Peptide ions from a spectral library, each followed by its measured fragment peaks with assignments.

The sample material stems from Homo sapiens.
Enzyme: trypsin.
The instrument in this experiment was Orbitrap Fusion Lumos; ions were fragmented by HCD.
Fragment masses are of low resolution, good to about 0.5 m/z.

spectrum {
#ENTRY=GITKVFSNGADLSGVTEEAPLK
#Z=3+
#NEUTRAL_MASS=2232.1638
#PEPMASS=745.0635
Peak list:
787.44,100 (y7)
357.26,99 (y3)
1090.52,89 (b11)
129.14,86 (y1-H2O)
943.50,81 (y9)
1030.52,79 (y10)
683.55,65
120.11,64 (immonium F)
788.42,54 (y7 isotope)
801.36,53
428.28,52 (y4)
1031.55,51 (y10 isotope)
643.33,50
499.36,50 (b5)
143.12,48 (a2)
1091.53,46 (b11 isotope)
618.42,41
944.49,41 (y9 isotope)
717.38,40
971.45,39
660.52,38
859.59,38
646.37,38 (b6)
370.13,35
201.16,35
258.10,35
733.28,33 (b7)
747.27,33
244.14,32 (a3)
147.16,31 (y1)
358.17,31 (y3 isotope)
610.60,30
230.21,29
554.74,29
747.96,28
804.46,27
231.10,27
714.34,27
557.39,27 (y5)
537.10,26
886.48,26 (y8)
686.43,26 (y6)
739.37,25 (precursor-H2O³⁺)
904.48,25 (b9)
674.44,25 (b14²⁺)
371.20,24
809.34,24
803.60,24
727.44,24
789.58,23
932.61,23
802.37,23
644.30,23
736.42,22
183.10,22
920.48,22
914.56,22
573.23,22
972.47,21
915.51,21
724.10,21 (b15²⁺)
500.36,21 (b5 isotope)
243.20,20 (y2-NH3)
171.14,20 (b2)
}
Confidence: 99%